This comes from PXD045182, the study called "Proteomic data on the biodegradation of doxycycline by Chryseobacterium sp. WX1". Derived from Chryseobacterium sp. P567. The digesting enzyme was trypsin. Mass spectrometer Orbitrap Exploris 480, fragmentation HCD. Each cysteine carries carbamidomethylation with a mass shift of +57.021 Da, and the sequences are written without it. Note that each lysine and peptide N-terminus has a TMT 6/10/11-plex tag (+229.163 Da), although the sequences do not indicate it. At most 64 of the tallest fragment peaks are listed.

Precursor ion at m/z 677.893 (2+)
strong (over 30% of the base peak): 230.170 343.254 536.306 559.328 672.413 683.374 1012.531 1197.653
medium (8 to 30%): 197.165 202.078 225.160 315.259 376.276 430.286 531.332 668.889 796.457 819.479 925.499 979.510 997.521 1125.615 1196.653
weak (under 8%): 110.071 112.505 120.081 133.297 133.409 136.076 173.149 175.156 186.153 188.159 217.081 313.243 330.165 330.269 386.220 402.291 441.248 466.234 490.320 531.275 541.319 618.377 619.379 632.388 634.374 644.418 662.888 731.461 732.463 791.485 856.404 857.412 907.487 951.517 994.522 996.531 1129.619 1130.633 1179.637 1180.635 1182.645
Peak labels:
ion	m/z
y1+ +K	376.276
y2+ +C	536.306
y3+ +F	683.374
y4+ +L	796.457
y5+ +E	925.499
y6+ +S	1012.531
b1+ +L	343.254
b2+ +S	430.286
b3+ +E	559.328
b4+ +L	672.413
b5+ +F	819.479
b6+ +C	979.510
y5-H2O+	907.487
y6-H2O+	994.522
b3-H2O+	541.319
a1+	315.259
a2+	402.291
a3+	531.332
a4+	644.418
a5+	791.485
a6+	951.517
parent-H2O++	668.889
SE internal	217.081
SEL internal	330.165
imm(F)	120.081
tag ion	230.170
Proposed sequence: LSELFCK (99%)
Mods: only the fixed ones
Formula: C56[13C]8H105N11[15N]2O16S
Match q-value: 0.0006
Neutral mass: 1353.771 Da